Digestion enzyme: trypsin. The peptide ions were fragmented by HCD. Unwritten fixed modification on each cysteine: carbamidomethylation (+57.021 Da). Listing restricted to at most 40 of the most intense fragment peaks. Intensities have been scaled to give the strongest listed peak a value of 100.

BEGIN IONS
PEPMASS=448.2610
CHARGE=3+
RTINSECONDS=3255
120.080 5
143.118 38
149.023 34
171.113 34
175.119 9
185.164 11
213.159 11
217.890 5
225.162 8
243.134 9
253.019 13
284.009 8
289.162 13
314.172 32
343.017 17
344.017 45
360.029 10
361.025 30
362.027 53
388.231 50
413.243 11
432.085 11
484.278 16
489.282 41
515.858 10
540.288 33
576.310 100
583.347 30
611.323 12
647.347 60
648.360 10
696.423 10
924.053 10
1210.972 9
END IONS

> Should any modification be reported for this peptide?
Yep: deamidation on Q5.

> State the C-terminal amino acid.
It is arginine (R).

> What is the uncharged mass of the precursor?
The value is 1341.761 Da, the product of (m/z − 1.00728) and 3.

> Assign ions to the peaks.
175.119 is y1; 289.162 is y2; 388.231 is y3; 489.282 is y4; 576.310 is y5; 647.347 is y6; 171.113 is b2; 583.347 is b6; 696.423 is b7; 143.118 is a2; 185.164 is int VL-CO; 213.159 is int VL; 243.134 is int LQ(deam); 314.172 is int LQ(deam)A; 413.243 is int AVLQ(deam)

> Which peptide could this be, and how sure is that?
VAVLQ(deam)ALASTVNR
Chance of being right: 99%

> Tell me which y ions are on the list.
y1, y2, y3, y4, y5 and y6.

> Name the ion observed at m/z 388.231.
Peak m/z 388.231 -> y3: the last 3 residues (VNR), charge 1+.

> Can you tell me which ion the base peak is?
It is y5 at m/z 576.310: the last 5 residues (STVNR), charge 1+.

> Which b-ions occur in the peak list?
b2, b6 and b7.